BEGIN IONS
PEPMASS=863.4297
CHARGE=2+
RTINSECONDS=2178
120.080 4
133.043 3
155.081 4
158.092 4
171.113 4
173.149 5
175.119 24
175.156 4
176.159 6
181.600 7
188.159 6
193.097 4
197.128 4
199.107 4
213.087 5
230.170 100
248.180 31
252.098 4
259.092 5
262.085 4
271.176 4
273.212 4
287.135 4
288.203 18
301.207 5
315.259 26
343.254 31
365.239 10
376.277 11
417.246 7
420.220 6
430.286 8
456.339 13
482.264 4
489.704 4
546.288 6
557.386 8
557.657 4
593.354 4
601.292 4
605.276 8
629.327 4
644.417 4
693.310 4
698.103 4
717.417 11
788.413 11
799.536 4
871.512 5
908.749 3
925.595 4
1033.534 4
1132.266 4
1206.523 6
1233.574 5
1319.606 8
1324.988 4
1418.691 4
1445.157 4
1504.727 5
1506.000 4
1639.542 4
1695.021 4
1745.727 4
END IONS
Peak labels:
y1: 175.119
y2: 288.203
y3: 417.246
y4: 546.288
b1: 343.254
b2: 456.339
b3: 557.386
b4: 717.417
b7: 1033.534
y1-17: 158.092
y2-17: 271.176
y5-64: 629.327
y10-64: 1206.523
y11-64: 1319.606
a1: 315.259
imm C(cam): 133.043
intact tag: 230.170
Assignment: (+229.16)-ILTC(+57.02)MQGM(+15.99)EEIR
P(correct): 80%
Other contenders: (+229.16)-ILTC(+57.02)M(+15.99)QGMEEIR 20%
Too few site-determining ions to place the modification firmly.

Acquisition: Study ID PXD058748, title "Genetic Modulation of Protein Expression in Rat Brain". This one is from Rattus norvegicus. Sample conditions: material: whole brain. Digested with trypsin. Run on Orbitrap Fusion, fragmented with HCD.